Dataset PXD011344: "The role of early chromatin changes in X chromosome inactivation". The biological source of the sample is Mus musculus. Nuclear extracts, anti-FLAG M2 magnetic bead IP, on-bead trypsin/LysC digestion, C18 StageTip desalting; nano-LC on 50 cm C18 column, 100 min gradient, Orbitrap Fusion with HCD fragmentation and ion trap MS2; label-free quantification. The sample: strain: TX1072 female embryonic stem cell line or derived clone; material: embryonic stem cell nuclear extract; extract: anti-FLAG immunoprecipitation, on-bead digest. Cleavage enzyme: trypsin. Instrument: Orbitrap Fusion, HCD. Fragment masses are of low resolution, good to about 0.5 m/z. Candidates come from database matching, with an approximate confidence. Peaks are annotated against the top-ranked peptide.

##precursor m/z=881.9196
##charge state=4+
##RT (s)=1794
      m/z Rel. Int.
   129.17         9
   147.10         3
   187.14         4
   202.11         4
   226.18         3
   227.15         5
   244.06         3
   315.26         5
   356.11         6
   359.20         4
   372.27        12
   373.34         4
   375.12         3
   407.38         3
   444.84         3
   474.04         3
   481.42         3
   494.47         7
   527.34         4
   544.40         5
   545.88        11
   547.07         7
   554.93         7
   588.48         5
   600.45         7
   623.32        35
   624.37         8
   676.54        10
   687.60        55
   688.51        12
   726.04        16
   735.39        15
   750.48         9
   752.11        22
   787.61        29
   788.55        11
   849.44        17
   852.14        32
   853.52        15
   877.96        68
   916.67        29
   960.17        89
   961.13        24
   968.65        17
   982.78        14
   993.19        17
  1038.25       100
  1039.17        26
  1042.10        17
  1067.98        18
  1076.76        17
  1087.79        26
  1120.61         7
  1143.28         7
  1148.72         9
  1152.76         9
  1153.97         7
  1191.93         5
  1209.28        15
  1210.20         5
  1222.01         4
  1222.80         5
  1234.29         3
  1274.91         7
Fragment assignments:
y11(2+)	588.48
y13(2+)	687.60
y14(2+)	752.11
y15(2+)	787.61
y16(2+)	852.14
y17(2+)	916.67
y18(2+)	960.17
y20(2+)	1038.25
y21(2+)	1087.79
y23(2+)	1209.28
y24(2+)	1274.91
b2	244.06
b3	407.38
b5	623.32
b7	849.44
b9(2+)	554.93
b11(2+)	676.54
b12(2+)	726.04
b19(2+)	1076.76
b20(3+)	750.48
b2-H2O	226.18
b2-NH3	227.15
a1	129.17
b5+i	624.37
Matches:
- RSYSEPEKMNEVGVSEEAEPTPCGPPRPAQPR (0.99)
Modifications: none | Formula: C148H234N44O52S2 | Error: +0.9 ppm | Backbone bonds with an ion: 16 of 31 | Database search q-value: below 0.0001 | Species: Mus musculus | Measured neutral mass: 3523.649 Da | Residues whose order the peaks leave open: R1-S2, S4-E5, P6-E7, N10-E11, G13-V14, P22-R32